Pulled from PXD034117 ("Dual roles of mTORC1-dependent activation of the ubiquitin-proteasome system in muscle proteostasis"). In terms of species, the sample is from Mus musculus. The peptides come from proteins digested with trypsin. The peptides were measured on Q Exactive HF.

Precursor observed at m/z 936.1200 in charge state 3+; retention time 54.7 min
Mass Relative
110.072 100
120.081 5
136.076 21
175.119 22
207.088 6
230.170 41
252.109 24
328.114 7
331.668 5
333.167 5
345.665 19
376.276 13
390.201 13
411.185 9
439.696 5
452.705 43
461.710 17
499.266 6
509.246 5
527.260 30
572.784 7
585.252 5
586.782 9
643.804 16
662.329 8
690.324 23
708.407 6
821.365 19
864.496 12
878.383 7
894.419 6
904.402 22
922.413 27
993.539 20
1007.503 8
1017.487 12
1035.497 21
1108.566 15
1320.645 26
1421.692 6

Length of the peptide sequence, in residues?
Residue count: 22.

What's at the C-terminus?
Arginine, R.

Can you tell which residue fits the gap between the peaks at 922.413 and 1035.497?
For a gap of 113.084, the match is leucine or isoleucine (L/I), with residue mass 113.084.

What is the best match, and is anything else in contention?
1) (+229.16)-C(+57.02)HYMTIHNVTPDDEGVYSVIAR (prob. 0.90)

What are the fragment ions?
110.072: immonium H, 136.076: immonium Y, 175.119: y1, 230.170: cleaved tag, 252.109: int(HN), 328.114: int(PDD), 345.665: b3++, 390.201: b1, 411.185: b4++, 452.705: b5-H2O++, 461.710: b5++, 499.266: a2, 509.246: b2-H2O, 527.260: b2, 586.782: b7++, 643.804: b8++, 662.329: a3, 690.324: b3, 708.407: y6, 821.365: b4, 864.496: y8, 894.419: a5, 904.402: b5-H2O, 922.413: b5, 993.539: y9, 1007.503: a6, 1017.487: b6-H2O, 1035.497: b6, 1108.566: y10, 1320.645: y12, 1421.692: y13

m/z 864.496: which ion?
You are looking at y8 at m/z 864.496, which corresponds to the last 8 residues (GVYSVIAR), charge 1+.

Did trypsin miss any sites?
No site was missed.